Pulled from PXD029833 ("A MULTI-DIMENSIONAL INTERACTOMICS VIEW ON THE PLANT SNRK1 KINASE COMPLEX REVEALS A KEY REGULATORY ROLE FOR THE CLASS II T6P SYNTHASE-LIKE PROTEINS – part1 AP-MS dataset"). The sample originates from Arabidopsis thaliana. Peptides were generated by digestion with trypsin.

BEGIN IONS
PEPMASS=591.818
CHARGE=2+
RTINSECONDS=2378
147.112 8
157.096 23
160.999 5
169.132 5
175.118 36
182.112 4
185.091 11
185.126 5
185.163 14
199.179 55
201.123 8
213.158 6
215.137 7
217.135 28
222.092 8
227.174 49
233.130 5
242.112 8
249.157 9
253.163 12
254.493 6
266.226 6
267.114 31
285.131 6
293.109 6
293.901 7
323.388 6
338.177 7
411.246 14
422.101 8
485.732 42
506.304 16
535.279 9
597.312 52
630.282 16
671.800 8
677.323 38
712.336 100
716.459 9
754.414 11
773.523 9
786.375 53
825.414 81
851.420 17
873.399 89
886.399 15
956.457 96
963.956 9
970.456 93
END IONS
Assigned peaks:
- y1 +R, 175.118
- y3 +VH, 411.246
- y5 +GE, 597.312
- y6 +D, 712.336
- y7 +L, 825.414
- y8 +M, 956.457
- y9++ +L, 535.279
- b2 +LL, 227.174
- a2, 199.179
Proposed peptide: LLMLDGEVHR
Conf.: near certain
Also possible: none
Chemical formula: C51H87N15O15S
Calculated mass: 1181.6227 Da
Bonds covered: 7 of 9